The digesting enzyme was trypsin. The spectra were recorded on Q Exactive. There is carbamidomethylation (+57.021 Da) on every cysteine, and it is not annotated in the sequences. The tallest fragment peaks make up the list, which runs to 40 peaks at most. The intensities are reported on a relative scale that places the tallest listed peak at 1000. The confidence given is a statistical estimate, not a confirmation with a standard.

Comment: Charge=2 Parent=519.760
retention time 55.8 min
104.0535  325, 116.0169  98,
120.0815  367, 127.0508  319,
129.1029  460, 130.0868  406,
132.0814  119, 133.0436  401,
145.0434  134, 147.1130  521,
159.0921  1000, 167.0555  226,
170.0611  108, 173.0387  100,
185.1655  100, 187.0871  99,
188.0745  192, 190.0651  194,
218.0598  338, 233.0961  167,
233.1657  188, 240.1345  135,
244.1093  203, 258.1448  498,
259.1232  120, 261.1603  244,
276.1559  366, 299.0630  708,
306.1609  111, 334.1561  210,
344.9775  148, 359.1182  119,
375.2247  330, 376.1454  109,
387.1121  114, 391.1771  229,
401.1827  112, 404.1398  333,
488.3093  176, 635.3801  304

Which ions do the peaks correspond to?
[(147.1130, "y1"), (276.1559, "y2"), (375.2247, "y3"), (488.3093, "y4"), (635.3801, "y5"), (218.0598, "b2"), (404.1398, "b3"), (129.1029, "y1-H2O"), (130.0868, "y1-NH3"), (258.1448, "y2-H2O"), (133.0436, "a1"), (190.0651, "a2"), (376.1454, "a3"), (233.1657, "FL-CO internal"), (244.1093, "GW internal"), (261.1603, "FL internal"), (306.1609, "WF-CO internal"), (334.1561, "WF internal"), (391.1771, "GWF internal"), (120.0815, "Imm-F"), (159.0921, "Imm-W")]

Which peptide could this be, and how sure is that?
CGWFLVEK - secure

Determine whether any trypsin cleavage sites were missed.
No, none.